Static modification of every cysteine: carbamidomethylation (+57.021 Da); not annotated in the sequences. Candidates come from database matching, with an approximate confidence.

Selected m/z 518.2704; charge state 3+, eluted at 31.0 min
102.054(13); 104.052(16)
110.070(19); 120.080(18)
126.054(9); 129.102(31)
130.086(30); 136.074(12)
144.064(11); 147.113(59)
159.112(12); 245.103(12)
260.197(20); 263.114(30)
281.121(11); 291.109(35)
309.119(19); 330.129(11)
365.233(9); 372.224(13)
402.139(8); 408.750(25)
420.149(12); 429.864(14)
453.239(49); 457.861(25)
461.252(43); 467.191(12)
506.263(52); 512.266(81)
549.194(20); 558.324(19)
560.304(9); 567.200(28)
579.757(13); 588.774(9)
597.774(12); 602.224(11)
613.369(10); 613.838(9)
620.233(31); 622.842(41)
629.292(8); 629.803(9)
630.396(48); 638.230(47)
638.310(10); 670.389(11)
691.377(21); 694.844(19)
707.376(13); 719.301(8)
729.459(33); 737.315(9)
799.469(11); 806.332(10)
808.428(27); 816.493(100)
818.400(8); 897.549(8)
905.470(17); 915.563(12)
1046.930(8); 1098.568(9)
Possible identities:
- [Acetyl]-EHEEAVSVDRVLK	99%
Elemental formula: C66H109N19O24
Calculated monoisotopic mass: 1551.7893 Da
Precursor error: +0.1 ppm
Explained intensity: 70%
Organism: Homo sapiens
Precursor neutral mass: 1551.789 Da
Marked peaks: 147.113 = y1 | 260.197 = y2 | 630.396 = y5 | 729.459 = y6 | 365.233 = y6++ | 816.493 = y7 | 408.750 = y7++ | 915.563 = y8 | 558.324 = y10++ | 622.842 = y11++ | 691.377 = y12++ | 461.252 = y12+++ | 309.119 = b2 | 567.200 = b4 | 638.230 = b5 | 737.315 = b6 | 597.774 = b10++ | 129.102 = y1-H2O | 130.086 = y1-NH3 | 613.369 = y5-NH3 | 799.469 = y7-NH3 | 897.549 = y8-H2O | 613.838 = y11-H2O++ | 291.109 = b2-H2O | 420.149 = b3-H2O | 549.194 = b4-H2O | 620.233 = b5-H2O | 719.301 = b6-H2O | 806.332 = b7-H2O | 588.774 = b10-H2O++ | 638.310 = b11-H2O++ | 694.844 = b12-H2O++ | 144.064 = a1 | 281.121 = a2 | 512.266 = precursor-H2O+++ | 330.129 = internal EEA | 467.191 = internal HEEA | 102.054 = imm E | 110.070 = imm H

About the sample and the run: Organism: Homo sapiens. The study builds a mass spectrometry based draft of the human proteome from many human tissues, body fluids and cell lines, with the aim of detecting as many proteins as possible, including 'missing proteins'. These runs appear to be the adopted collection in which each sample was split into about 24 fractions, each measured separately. Digestion enzyme: trypsin. Ion dissociation was performed by HCD.